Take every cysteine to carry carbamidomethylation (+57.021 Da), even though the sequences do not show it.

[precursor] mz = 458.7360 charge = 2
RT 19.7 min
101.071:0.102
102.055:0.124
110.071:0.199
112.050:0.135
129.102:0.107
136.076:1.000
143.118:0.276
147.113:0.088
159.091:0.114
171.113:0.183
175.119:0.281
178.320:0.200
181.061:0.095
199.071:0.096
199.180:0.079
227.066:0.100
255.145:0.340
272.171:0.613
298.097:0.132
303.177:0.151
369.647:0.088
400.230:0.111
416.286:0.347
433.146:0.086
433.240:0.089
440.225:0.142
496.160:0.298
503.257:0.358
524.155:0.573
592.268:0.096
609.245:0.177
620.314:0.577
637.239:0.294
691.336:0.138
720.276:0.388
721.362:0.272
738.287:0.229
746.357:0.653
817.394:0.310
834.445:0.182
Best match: VAGWAEQR
Probability correct: 99%
Next best: none in contention
PTMs: none; Elemental formula: C40H61N13O12; Precursor mass error: +1.3 ppm; Order taken from the database: G3-W4, A5-E6
Assigned peaks:
746.36: y(6)
503.26: y(4)
817.39: y(7)
175.12: y(1)
143.12: a(2)
171.11: b(2)
303.18: y(2)
102.06: immonium E
159.09: immonium W
101.07: immonium Q
Looks chimeric with: EDCHLTYGQPR, 3+, precursor 459.21. Ions: y(2) 272.17, y(3) 400.23, y(5) 620.31, y(6) 721.36, y(7) 834.45

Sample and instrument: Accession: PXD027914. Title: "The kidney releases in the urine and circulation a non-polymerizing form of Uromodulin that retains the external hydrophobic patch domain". The sample: organism: Homo sapiens; method: Orbitrap Fusion Lumos, trypsin digest, EThcD. Digestion: trypsin. Fragment ions were generated by HCD.